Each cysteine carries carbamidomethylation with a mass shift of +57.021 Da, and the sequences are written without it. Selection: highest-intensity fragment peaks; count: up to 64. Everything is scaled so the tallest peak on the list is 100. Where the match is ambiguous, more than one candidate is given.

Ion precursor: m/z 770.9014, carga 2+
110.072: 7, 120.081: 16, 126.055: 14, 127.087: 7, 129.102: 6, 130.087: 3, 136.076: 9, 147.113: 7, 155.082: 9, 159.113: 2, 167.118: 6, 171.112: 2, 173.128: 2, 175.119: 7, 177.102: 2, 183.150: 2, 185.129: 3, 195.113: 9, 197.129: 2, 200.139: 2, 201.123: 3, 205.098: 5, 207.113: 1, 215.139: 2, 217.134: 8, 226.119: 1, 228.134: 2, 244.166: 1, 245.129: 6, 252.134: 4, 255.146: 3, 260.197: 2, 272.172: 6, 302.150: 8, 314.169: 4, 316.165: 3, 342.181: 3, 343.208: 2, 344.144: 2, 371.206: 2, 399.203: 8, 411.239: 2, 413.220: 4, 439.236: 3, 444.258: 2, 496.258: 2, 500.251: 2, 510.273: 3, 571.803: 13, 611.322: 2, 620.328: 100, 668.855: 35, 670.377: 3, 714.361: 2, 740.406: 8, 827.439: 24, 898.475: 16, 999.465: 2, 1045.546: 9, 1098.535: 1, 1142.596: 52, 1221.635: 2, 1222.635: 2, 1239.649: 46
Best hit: FGPPPFASAPQTAPR
Assignment confidence: almost certain, 99%
Other contenders: none found
Modified residues: none
Molecular formula: C72H105N19O19
Calculated mass: 1539.7834 Da
Mass error: +3.1 ppm
Share of listed intensity explained: 84%
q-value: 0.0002
Protein: RRM domain-containing protein (hrpf-1, Q9BIB7)
Protein positions: 217-231
Species: Caenorhabditis elegans
Order taken from the database: F1-G2, A9-Q11
Matched peaks: 175.119 = y1, 272.172 = y2, 343.208 = y3, 444.258 = y4, 740.406 = y7, 827.439 = y8, 898.475 = y9, 1045.546 = y10, 1142.596 = y11, 571.803 = y11^2, 1239.649 = y12, 620.328 = y12^2, 668.855 = y13^2, 205.098 = b2, 302.150 = b3, 399.203 = b4, 496.258 = b5, 714.361 = b7, 255.146 = y2-17, 1221.635 = y12-18, 611.322 = y12-18^2, 177.102 = a2, 371.206 = a4, 127.087 = internal GP-28, 155.082 = internal GP, 167.118 = internal PP-28, 195.113 = internal PP, 217.134 = internal PF-28, 226.119 = internal PQ, 245.129 = internal PF, 252.134 = internal GPP, 316.165 = internal PFA, 342.181 = internal PPF, 413.220 = internal PPFA, 439.236 = internal PPPF, 500.251 = internal PPFAS, 510.273 = internal PPPFA, 120.081 = imm(F), 1222.635 = y12-18+i

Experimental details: Species in the dataset: Caenorhabditis elegans and Homo sapiens. Digest: trypsin. Instrument and fragmentation method: Q Exactive HF, HCD.